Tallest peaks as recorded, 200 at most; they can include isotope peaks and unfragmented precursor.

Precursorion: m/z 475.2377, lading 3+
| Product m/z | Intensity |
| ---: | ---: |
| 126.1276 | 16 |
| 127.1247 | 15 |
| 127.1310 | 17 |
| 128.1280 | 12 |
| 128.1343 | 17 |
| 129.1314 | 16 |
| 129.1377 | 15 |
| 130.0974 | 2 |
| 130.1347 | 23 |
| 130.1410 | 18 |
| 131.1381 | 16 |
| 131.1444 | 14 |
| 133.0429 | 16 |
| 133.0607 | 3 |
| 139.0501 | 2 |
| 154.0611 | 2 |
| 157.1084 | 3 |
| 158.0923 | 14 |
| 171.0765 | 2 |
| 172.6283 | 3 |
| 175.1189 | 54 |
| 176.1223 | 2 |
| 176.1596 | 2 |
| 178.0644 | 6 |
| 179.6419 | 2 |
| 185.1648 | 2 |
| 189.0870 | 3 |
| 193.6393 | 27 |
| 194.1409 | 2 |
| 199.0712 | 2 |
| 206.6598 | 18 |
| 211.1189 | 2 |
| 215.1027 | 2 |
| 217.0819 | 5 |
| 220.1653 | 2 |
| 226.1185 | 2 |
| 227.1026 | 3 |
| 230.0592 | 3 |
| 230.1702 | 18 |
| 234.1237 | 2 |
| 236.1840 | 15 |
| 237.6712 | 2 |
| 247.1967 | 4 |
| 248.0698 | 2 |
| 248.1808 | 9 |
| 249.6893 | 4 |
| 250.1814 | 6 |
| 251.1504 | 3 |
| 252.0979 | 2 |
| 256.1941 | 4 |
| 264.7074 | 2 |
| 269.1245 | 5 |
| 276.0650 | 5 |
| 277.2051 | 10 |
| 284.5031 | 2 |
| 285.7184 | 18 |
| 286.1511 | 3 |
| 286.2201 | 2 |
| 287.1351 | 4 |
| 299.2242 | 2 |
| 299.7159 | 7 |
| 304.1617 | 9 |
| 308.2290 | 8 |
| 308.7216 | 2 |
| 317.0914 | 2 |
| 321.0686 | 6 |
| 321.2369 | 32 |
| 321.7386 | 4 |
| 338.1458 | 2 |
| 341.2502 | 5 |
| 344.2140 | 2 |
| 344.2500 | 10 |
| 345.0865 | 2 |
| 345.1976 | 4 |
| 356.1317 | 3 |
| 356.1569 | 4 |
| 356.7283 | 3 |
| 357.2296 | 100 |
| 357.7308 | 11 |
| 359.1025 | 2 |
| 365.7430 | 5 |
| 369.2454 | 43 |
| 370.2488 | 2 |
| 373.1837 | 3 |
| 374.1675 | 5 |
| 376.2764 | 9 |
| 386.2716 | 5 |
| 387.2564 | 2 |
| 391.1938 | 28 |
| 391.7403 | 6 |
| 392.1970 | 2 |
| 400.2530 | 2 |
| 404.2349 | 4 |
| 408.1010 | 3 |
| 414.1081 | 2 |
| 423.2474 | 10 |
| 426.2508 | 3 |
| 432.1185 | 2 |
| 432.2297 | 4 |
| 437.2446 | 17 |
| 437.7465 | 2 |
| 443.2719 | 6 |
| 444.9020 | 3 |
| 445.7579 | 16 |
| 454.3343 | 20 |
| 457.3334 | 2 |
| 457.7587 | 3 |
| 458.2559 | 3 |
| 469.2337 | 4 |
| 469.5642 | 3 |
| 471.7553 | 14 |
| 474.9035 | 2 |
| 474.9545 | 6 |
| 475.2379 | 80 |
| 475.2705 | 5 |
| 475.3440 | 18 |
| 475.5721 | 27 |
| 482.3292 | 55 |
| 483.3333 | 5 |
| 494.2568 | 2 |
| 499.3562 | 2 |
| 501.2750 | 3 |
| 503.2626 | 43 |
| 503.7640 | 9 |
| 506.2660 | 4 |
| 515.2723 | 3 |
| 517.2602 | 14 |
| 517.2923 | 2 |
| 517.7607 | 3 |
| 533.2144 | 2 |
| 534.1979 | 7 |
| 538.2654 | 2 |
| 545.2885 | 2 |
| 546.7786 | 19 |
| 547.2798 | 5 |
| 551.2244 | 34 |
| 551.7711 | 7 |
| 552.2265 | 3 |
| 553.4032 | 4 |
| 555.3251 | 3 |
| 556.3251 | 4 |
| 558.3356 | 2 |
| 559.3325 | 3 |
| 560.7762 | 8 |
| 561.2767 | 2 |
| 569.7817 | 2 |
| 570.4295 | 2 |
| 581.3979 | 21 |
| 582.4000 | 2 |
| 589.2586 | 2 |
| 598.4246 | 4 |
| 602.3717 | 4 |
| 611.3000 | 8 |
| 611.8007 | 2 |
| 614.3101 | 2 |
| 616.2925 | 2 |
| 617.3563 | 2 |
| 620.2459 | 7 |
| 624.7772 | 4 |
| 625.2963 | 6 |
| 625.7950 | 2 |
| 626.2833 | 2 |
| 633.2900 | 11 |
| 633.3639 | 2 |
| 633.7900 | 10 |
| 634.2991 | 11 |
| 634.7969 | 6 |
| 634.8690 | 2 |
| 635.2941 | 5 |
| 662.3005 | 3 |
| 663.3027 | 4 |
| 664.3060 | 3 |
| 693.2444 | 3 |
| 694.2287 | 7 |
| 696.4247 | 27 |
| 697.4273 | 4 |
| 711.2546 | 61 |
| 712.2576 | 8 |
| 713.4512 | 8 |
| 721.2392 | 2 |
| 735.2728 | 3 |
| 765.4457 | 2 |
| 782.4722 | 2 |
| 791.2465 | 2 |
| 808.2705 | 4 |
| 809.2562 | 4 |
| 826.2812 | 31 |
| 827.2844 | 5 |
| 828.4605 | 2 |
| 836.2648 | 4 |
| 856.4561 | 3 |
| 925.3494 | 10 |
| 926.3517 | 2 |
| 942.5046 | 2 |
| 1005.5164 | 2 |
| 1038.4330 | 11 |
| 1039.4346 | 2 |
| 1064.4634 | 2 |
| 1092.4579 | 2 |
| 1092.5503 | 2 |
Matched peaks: 175.1189 y1 | 304.1617 y2 | 391.1938 y3 | 551.2244 y4 | 711.2546 y5 | 356.1317 y5^2 | 826.2812 y6 | 925.3494 y7 | 1038.4330 y8 | 386.2716 b1 | 193.6393 b1^2 | 499.3562 b2 | 250.1814 b2^2 | 598.4246 b3 | 299.7159 b3^2 | 713.4512 b4 | 357.2296 b4^2 | 437.2446 b5^2 | 517.2602 b6^2 | 560.7762 b7^2 | 625.2963 b8^2 | 157.1084 y1-H2O | 158.0923 y1-NH3 | 286.1511 y2-H2O | 287.1351 y2-NH3 | 373.1837 y3-H2O | 374.1675 y3-NH3 | 533.2144 y4-H2O | 534.1979 y4-NH3 | 693.2444 y5-H2O | 694.2287 y5-NH3 | 808.2705 y6-H2O | 809.2562 y6-NH3 | 482.3292 b2-NH3 | 581.3979 b3-NH3 | 696.4247 b4-NH3 | 856.4561 b5-NH3 | 551.7711 b7-H2O^2 | 616.2925 b8-H2O^2 | 570.4295 a3 | 469.2337 parent-H2O^3 | 475.2379 parent^3 | 189.0870 int. SE-CO | 199.0712 int. SE-H2O | 215.1027 int. VD | 217.0819 int. SE | 230.0592 int. C[Carbamidomethyl]S-H2O | 248.0698 int. C[Carbamidomethyl]S | 276.0650 int. DC[Carbamidomethyl] | 321.0686 int. C[Carbamidomethyl]C[Carbamidomethyl] | 408.1010 int. C[Carbamidomethyl]C[Carbamidomethyl]S | 133.0429 immonium C(cam) | 230.1702 whole tag | 126.1276 reporter ion | 127.1247 reporter ion | 127.1310 reporter ion | 128.1280 reporter ion | 128.1343 reporter ion | 129.1314 reporter ion | 129.1377 reporter ion | 130.1347 reporter ion | 130.1410 reporter ion | 131.1381 reporter ion | 131.1444 reporter ion | 176.1223 y1+i | 194.1409 b1^2+i | 357.7308 b4^2+i | 392.1970 y3+i | 437.7465 b5^2+i | 469.5642 parent-H2O^3+i | 475.5721 parent^3+i | 483.3333 b2-NH3+i | 517.7607 b6^2+i | 552.2265 y4+i | 561.2767 b7^2+i | 582.4000 b3-NH3+i | 625.7950 b8^2+i | 697.4273 b4-NH3+i | 712.2576 y5+i | 827.2844 y6+i | 926.3517 y7+i | 1039.4346 y8+i
Call: [TMT6plex]-RLVDC[Carbamidomethyl]C[Carbamidomethyl]SER
Estimated probability: 0.99
PTMs: a TMT 6/10/11-plex tag on the N-terminus, carbamidomethylation on C5 and carbamidomethylation on C6
Precursor error: +0.1 ppm
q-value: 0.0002
Source protein: MAP kinase-activating death domain protein (Madd, O08873)
Stretches of unproven order: none

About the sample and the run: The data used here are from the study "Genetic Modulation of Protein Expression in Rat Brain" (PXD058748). The sample is from Rattus norvegicus. Sample details: material: whole brain. Protein cleavage by trypsin. Instrument used: Orbitrap Fusion. Fragmentation used: HCD.